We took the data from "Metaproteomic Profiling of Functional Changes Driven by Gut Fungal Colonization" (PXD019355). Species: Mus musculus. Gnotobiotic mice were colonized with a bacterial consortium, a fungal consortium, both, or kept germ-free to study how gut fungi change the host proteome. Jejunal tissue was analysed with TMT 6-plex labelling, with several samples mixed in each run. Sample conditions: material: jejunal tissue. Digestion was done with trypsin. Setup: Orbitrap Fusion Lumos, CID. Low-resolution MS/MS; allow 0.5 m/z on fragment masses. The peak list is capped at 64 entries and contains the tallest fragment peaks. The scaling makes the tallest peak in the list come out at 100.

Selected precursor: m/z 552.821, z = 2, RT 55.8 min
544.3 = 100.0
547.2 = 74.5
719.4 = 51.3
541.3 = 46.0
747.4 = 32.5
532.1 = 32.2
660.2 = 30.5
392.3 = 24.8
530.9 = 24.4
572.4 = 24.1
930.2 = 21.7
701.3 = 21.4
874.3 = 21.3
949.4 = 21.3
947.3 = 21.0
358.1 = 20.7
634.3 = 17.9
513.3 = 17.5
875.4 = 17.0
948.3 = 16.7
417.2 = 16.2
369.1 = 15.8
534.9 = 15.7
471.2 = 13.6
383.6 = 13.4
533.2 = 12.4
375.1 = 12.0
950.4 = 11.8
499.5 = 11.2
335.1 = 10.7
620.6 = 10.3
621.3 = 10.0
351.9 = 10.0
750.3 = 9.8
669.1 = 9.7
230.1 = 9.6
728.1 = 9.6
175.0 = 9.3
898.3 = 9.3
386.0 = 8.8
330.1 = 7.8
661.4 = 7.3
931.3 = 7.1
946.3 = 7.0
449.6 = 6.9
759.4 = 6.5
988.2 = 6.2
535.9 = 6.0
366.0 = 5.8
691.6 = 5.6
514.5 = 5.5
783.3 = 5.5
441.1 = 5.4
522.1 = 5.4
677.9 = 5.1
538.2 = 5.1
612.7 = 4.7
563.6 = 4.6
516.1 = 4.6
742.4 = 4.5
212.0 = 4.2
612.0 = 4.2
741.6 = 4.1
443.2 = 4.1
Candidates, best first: {"(+229.16)-QLTFPNR": "very likely, 95%"}
Elemental formula: C47[13C]4H82N13[15N]O13 | Calculated monoisotopic mass: 1103.6290 Da | Bond coverage: 5 of 6 | Protein: Galectin-2 (Lgals2, Q9CQW5) | Residues: 102-108 | Taxon: Mus musculus | Precursor neutral mass: 1103.627 Da | Termini: one end was not made by the enzyme | Stretches of unproven order: P5-N6
Annotation: 175.0 = y1; 330.1 = a1; 358.1 = b1; 369.1 = y3-NH3; 386.0 = y3; 443.2 = a2; 471.2 = b2; 516.1 = y4-NH3; 533.2 = y4; 572.4 = b3; 634.3 = y5; 701.3 = b4-H2O; 719.4 = b4; 747.4 = y6